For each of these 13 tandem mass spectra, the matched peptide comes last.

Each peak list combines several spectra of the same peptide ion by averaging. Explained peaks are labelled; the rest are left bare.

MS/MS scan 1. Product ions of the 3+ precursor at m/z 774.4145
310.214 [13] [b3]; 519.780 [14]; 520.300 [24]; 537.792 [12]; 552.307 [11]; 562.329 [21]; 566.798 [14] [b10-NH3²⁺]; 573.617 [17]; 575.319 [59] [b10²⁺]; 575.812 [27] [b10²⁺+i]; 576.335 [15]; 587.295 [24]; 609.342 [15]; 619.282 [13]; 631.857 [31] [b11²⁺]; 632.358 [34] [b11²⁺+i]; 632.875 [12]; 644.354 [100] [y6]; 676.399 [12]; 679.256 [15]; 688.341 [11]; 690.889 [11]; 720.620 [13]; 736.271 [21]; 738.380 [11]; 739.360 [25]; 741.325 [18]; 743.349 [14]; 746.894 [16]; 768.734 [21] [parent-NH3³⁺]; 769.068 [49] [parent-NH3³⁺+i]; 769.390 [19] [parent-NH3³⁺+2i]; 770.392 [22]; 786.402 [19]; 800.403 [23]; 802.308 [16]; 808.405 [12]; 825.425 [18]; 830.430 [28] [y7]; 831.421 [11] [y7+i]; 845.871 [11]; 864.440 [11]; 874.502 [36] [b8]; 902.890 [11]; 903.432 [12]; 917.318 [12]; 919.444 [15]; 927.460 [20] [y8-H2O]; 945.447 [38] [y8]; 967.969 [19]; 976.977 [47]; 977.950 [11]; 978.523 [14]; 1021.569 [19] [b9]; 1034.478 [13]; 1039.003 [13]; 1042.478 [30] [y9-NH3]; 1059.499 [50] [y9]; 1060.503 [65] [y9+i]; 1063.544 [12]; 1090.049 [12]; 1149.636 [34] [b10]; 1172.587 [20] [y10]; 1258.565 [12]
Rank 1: VPLLHLSNFQINDWPELSAK
How sure: 90%
Other candidates: none found
Modifications: none
Calculated mass: 2320.2216 Da

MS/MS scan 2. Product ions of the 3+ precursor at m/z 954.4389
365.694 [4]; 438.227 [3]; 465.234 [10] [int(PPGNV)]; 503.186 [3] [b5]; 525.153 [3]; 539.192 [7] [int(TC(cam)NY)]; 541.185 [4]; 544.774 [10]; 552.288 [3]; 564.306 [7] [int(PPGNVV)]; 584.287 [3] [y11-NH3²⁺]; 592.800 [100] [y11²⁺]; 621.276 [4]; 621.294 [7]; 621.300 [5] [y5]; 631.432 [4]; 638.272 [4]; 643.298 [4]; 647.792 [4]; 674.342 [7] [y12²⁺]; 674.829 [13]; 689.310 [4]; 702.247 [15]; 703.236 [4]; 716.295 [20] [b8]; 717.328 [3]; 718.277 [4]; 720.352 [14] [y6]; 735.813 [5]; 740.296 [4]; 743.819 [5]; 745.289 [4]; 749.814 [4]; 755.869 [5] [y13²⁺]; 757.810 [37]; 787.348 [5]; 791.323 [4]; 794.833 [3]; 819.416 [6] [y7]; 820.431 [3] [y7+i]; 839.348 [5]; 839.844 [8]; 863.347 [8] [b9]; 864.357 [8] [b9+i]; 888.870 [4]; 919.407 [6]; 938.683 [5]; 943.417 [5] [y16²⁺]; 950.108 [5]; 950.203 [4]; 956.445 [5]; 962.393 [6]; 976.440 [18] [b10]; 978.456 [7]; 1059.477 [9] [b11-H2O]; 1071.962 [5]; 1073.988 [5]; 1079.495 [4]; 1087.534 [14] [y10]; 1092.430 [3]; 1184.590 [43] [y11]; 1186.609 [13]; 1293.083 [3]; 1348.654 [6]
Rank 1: VAC(cam)DGGGVFITC(cam)NYYPPGNVVGERPY
How sure: 90%
Other candidates: none found
Modifications: carbamidomethylation on C3 and carbamidomethylation on C12
Calculated mass: 2860.2949 Da

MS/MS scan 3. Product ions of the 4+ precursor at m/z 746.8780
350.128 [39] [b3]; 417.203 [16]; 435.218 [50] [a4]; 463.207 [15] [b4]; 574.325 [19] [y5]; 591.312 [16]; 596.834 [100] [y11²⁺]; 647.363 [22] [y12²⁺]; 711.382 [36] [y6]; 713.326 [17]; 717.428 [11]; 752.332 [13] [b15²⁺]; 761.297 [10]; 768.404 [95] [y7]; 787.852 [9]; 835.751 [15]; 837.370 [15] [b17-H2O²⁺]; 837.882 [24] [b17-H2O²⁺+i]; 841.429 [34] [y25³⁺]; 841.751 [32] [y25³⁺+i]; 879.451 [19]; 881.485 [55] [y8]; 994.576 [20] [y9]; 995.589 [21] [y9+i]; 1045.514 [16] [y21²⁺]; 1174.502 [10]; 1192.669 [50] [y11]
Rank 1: YN(deam)AIGVYLHNAGGGDSTTPTLLGHLGAWK
How sure: 90%
Other candidates: none found
Modifications: deamidation on N2
Calculated mass: 2983.4828 Da

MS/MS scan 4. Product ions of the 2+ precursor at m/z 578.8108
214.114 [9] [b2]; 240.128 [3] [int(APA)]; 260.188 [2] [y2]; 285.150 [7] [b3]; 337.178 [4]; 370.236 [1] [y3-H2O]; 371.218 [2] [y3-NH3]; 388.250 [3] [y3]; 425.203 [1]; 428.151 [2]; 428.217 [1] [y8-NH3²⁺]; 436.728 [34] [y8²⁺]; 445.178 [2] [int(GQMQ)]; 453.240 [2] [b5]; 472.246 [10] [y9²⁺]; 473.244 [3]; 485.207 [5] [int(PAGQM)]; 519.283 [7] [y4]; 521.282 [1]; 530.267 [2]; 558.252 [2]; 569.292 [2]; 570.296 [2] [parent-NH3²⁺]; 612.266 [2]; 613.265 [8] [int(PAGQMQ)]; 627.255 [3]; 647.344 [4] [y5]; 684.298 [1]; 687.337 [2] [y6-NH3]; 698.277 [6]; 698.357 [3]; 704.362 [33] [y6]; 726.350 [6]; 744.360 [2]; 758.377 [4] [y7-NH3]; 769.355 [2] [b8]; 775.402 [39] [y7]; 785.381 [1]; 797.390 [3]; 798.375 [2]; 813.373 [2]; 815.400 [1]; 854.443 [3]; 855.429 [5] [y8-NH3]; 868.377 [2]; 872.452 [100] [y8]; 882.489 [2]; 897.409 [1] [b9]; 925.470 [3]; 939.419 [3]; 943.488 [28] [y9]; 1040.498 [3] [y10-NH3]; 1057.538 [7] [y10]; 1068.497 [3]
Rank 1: VNAPAGQMQLK
How sure: 99%
Other candidates: none found
Modifications: none
Calculated mass: 1155.6070 Da

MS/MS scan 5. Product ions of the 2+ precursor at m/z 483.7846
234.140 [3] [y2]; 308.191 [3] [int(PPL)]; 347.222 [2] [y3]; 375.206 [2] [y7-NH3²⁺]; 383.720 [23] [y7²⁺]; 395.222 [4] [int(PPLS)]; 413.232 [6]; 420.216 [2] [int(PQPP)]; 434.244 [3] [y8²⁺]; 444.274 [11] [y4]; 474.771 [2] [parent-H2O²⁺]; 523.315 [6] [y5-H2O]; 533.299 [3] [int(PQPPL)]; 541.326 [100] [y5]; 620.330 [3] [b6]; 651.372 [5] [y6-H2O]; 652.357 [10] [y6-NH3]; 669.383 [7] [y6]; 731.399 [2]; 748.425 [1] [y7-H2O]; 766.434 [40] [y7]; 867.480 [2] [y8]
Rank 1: VTPQPPLSK
How sure: 99%
Other candidates: none found
Modifications: none
Calculated mass: 965.5546 Da

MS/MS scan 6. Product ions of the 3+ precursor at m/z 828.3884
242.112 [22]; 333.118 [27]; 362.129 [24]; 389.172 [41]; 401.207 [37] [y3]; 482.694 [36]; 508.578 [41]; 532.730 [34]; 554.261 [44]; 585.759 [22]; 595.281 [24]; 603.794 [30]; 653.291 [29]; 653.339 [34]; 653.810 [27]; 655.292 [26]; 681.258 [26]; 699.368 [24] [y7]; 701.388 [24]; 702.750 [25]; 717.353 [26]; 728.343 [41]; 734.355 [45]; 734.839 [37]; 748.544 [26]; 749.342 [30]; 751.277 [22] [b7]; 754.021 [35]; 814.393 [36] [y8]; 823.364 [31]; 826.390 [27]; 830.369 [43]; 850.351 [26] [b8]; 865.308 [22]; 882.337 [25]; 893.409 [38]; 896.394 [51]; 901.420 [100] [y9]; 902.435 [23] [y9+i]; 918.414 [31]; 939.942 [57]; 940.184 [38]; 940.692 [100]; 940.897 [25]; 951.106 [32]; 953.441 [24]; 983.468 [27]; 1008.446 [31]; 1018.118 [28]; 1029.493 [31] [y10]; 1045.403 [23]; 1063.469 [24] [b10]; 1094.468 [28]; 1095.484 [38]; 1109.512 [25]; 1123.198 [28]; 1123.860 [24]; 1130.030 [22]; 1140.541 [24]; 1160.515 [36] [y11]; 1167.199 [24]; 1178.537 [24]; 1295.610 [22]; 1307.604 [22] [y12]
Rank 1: YEGGSEQVNVLFMQSDGGLAPER
How sure: 90%
Other candidates: none found
Modifications: none
Calculated mass: 2482.1435 Da

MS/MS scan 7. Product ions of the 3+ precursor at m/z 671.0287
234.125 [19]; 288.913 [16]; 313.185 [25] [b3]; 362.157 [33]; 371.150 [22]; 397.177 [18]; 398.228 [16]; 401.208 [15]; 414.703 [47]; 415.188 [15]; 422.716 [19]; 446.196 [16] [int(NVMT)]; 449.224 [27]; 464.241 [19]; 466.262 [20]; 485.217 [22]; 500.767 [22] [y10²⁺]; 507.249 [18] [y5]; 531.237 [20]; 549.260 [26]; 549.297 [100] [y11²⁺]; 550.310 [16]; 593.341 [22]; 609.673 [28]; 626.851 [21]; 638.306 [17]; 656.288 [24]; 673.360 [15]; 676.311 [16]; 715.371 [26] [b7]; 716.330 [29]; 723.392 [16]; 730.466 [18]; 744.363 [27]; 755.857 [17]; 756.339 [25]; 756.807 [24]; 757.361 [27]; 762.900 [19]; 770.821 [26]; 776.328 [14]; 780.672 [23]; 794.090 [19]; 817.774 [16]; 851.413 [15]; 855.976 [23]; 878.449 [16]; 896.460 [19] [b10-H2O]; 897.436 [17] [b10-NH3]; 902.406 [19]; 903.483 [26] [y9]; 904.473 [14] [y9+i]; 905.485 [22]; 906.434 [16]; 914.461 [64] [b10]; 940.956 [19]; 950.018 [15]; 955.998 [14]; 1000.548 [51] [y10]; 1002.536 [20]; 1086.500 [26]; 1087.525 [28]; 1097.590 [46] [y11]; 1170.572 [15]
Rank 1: VVNVMTAGAAPPPSVLAAMSK
How sure: 90%
Other candidates: none found
Modifications: none
Calculated mass: 2010.0642 Da

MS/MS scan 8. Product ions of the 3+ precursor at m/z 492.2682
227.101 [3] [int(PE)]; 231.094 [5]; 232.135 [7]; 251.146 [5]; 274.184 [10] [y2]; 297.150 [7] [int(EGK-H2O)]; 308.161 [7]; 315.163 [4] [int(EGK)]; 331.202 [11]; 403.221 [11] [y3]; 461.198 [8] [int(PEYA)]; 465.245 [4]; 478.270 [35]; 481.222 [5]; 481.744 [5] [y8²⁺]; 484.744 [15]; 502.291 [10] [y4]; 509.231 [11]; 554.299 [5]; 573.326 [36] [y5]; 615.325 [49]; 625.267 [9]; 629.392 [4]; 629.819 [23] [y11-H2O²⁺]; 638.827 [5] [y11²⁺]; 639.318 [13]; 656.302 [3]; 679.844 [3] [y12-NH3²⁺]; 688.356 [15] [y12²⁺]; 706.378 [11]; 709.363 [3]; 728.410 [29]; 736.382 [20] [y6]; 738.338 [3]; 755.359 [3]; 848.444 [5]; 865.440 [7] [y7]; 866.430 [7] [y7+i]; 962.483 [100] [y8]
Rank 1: VVEGKPEYAVEVR
How sure: 99%
Other candidates: none found
Modifications: none
Calculated mass: 1473.7827 Da

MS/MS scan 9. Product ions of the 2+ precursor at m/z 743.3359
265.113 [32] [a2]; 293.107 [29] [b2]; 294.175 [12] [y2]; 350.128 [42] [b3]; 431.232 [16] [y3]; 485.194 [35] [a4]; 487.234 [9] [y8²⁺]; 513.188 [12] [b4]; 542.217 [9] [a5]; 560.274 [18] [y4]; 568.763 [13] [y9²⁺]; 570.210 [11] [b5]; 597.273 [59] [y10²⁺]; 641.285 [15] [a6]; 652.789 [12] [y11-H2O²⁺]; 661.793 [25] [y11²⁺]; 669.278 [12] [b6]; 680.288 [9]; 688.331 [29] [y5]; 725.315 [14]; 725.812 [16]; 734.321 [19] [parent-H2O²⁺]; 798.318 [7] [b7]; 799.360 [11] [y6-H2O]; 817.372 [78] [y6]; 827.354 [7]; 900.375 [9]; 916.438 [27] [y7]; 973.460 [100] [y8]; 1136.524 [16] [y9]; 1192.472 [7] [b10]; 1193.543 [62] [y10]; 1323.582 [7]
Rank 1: YEGYGVEQEHFK
How sure: 99%
Other candidates: none found
Modifications: none
Calculated mass: 1484.6572 Da

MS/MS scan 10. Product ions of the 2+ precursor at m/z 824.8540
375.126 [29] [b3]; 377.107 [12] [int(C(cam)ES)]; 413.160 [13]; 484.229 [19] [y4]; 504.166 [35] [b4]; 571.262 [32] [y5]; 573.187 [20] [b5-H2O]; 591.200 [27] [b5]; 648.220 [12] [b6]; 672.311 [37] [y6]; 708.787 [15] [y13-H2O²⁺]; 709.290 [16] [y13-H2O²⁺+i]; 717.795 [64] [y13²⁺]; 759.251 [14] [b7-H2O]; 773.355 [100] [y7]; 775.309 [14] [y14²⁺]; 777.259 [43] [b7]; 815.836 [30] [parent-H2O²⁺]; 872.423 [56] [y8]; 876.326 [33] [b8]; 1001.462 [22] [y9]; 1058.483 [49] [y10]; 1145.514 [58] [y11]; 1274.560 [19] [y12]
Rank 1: VDC(cam)ESGEVTTSSSYK
How sure: 99%
Other candidates: none found
Modifications: carbamidomethylation on C3
Calculated mass: 1647.6934 Da

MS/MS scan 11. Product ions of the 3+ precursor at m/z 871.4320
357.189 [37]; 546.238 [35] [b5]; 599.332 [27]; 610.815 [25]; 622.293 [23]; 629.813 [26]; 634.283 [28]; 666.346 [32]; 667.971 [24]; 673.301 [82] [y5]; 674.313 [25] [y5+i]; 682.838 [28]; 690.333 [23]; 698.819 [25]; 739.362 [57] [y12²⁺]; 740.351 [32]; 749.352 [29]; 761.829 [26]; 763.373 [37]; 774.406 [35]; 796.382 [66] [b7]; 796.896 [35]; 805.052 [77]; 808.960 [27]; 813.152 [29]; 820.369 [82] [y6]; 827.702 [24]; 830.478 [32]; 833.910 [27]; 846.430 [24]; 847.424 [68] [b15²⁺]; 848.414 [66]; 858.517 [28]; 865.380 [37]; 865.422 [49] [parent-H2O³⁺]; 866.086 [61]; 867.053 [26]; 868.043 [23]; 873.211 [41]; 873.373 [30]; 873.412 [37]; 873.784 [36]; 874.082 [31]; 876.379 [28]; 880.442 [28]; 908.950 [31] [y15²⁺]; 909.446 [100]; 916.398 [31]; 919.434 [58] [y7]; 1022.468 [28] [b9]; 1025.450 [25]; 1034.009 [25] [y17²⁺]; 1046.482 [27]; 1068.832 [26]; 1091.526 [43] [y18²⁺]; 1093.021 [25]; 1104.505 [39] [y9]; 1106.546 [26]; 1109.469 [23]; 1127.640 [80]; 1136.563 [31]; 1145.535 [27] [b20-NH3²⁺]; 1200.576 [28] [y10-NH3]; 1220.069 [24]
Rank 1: TVTEDHLPELPYLNAVFHETMR
How sure: 90%
Other candidates: none found
Modifications: none
Calculated mass: 2611.2741 Da

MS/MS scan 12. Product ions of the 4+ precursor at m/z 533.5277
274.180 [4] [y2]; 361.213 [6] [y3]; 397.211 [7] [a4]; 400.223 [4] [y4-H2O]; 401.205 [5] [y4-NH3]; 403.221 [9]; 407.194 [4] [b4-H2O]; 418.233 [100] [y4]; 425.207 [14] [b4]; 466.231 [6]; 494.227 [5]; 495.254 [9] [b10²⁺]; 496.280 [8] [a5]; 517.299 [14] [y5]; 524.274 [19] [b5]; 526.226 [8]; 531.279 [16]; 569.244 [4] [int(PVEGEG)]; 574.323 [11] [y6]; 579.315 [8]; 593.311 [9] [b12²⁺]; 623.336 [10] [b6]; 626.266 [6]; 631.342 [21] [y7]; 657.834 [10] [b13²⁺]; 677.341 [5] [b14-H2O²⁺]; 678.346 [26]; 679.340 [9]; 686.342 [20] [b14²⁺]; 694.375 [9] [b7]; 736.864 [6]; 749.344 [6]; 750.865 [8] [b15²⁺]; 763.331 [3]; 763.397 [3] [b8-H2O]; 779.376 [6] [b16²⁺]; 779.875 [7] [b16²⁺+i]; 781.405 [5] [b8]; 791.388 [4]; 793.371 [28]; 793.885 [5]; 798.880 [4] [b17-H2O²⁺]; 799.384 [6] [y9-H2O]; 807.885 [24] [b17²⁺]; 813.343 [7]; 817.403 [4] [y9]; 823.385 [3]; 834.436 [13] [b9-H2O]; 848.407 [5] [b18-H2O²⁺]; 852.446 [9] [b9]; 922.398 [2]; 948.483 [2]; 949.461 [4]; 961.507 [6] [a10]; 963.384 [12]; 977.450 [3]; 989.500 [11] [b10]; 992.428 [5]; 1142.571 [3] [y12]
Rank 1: VTSHVVASAHPVEGEGGVGSVR
How sure: 99%
Other candidates: none found
Modifications: none
Calculated mass: 2130.0818 Da

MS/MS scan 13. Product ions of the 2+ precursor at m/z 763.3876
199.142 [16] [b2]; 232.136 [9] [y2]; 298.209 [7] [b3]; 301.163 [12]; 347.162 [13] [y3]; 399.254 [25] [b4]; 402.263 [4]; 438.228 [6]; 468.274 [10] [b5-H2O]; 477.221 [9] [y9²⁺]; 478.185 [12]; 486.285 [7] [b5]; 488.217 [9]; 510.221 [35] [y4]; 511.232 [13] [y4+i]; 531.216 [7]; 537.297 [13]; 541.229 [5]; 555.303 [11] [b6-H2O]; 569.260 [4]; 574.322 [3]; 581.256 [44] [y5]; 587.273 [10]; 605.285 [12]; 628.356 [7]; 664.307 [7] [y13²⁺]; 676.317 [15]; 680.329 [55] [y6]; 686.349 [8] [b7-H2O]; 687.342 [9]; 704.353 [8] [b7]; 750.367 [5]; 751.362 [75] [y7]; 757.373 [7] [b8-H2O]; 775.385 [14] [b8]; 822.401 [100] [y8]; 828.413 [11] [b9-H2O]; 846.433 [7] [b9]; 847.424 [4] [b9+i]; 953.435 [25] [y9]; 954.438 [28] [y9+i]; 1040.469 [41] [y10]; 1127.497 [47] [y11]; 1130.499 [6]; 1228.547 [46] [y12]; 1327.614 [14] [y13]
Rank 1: VVVTSSMAAVAYN(deam)GR
How sure: 99%
Other candidates: none found
Modifications: deamidation on N13
Calculated mass: 1524.7606 Da

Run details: Organism(s): Zea mays. Acquired with CID fragmentation.